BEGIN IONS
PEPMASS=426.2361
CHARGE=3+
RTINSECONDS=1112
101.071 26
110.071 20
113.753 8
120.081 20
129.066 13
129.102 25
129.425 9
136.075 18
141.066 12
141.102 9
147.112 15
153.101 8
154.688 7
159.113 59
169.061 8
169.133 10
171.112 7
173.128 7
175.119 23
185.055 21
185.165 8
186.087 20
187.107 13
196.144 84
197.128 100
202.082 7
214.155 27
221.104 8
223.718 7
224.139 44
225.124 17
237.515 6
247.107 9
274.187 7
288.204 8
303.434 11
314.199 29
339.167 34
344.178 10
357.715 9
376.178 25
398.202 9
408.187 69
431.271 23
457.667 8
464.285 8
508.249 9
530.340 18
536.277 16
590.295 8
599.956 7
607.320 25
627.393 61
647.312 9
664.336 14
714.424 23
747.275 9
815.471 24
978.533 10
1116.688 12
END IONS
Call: LGQYTSPVAK(+57.02)R
Est. probability: 75%
Close rivals: something else 25%
Neutral mass: 1275.686 Da
Annotation: 101.07 immonium Q, 136.08 immonium Y, 153.10 b2-H2O, 171.11 b2, 175.12 y1, 314.20 y5(2+), 357.72 y6(2+), 431.27 y3, 530.34 y4, 627.39 y5, 714.42 y6, 815.47 y7, 978.53 y8

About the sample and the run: The enzyme used for digestion was trypsin. The data come from Q Exactive HF-X.